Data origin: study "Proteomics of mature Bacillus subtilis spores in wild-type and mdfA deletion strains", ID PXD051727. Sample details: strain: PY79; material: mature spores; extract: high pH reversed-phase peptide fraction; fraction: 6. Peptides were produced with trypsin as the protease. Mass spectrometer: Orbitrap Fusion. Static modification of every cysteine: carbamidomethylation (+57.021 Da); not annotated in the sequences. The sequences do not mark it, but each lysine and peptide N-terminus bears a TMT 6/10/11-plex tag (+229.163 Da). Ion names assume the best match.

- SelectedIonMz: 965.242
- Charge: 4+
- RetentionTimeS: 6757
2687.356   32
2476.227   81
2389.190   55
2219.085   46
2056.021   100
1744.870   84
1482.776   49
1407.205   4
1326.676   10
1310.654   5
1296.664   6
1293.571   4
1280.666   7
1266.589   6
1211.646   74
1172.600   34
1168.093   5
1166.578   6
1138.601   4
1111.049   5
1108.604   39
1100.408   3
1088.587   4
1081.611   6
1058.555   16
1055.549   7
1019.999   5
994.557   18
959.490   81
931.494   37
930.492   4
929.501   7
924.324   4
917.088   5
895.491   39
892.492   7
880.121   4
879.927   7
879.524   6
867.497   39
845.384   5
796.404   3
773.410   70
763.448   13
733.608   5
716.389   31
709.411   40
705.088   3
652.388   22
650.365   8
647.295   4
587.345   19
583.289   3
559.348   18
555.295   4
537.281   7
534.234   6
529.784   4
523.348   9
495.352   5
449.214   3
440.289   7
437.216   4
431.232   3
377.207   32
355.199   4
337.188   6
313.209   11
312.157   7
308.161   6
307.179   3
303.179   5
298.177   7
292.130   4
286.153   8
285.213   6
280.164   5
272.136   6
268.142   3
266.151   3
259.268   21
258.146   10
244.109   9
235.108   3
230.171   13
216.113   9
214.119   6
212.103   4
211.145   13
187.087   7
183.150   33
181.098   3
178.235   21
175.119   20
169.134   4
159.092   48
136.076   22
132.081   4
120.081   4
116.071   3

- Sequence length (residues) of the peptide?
  31 amino acid residues.

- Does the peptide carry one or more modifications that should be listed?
  Yes (oxidation on M1).

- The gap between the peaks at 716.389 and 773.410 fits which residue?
  Here the gap is 57.021, a match for glycine (G) with its residue mass of 57.021.

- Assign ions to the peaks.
  175.119 → y1 +R
303.179 → y2 +Q
537.281 → y4 +AY
650.365 → y5 +L
763.448 → y6 +L
892.492 → y7 +E
1055.549 → y8 +Y
1211.646 → y10 +GV
1326.676 → y11 +D
1482.776 → y12 +R
1744.870 → y14 +FD
2056.021 → y17 +PVD
2219.085 → y18 +Y
1166.578 → y19^2+ +L
2389.190 → y20 +G
2476.227 → y21 +S
377.207 → b1 +M(ox)
587.345 → b3 +PI
716.389 → b4 +E
773.410 → b5 +G
959.490 → b6 +W
1058.555 → b7 +V
1172.600 → b8 +N
286.153 → y2-NH3
449.214 → y3-NH3
1019.999 → y17-NH3^2+
523.348 → b3-CH4SO
652.388 → b4-CH4SO
709.411 → b5-CH4SO
895.491 → b6-CH4SO
994.557 → b7-CH4SO
1108.604 → b8-CH4SO
559.348 → a3
931.494 → a6
183.150 → PI-CO internal
211.145 → PI internal
212.103 → NP internal
214.119 → VN internal
216.113 → GW-CO internal
235.108 → AY internal
244.109 → GW internal
258.146 → LSG internal
272.136 → DR internal
280.164 → PLS-H2O internal
292.130 → YQ internal
298.177 → PLS internal
312.157 → PVD internal
355.199 → PLSG internal
431.232 → GLYP internal
534.234 → DFDR internal
583.289 → PIEGW internal
120.081 → imm. F
136.076 → imm. Y
159.092 → imm. W
230.171 → whole tag

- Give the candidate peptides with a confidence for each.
    M(ox)PIEGWVNPLSGLYPVDFDRDGVYELLAYQR | 0.99

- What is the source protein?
  Uncharacterized protein YybI (yybI, P37495), residues 193 to 223.

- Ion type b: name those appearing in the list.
  b1, b3, b4, b5, b6, b7 and b8.